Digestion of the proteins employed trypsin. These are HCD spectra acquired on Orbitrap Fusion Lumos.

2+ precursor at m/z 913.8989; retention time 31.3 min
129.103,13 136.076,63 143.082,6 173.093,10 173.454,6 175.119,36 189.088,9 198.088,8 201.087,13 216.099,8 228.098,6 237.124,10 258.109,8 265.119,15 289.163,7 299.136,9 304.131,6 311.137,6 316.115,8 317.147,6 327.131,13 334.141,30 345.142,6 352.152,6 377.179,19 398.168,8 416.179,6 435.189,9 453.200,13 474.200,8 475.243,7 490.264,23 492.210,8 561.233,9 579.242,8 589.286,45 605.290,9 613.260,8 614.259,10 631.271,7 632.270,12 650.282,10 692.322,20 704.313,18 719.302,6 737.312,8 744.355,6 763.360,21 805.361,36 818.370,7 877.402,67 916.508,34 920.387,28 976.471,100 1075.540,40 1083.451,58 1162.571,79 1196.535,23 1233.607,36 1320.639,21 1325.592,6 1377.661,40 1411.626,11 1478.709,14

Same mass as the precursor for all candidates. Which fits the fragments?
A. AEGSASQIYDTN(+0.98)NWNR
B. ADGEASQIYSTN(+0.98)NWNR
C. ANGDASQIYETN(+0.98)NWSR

Chosen: A (AEGSASQIYDTN(+0.98)NWNR). Number of matched b and y ions: 16 for A, 7 for B and 1 for C.

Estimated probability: 0.95
Labelled peaks:
175.12 y1
289.16 y2
475.24 y3
589.29 y4
704.31 y5
805.36 y6
920.39 y7
1083.45 y8
1196.54 y9
1411.63 y11
201.09 b2
258.11 b3
345.14 b4
416.18 b5
631.27 b7
744.36 b8
327.13 b4-H2O
398.17 b5-H2O
613.26 b7-H2O
173.09 a2
317.15 a4
198.09 internal GSA-H2O
216.10 internal GSA
136.08 imm. Y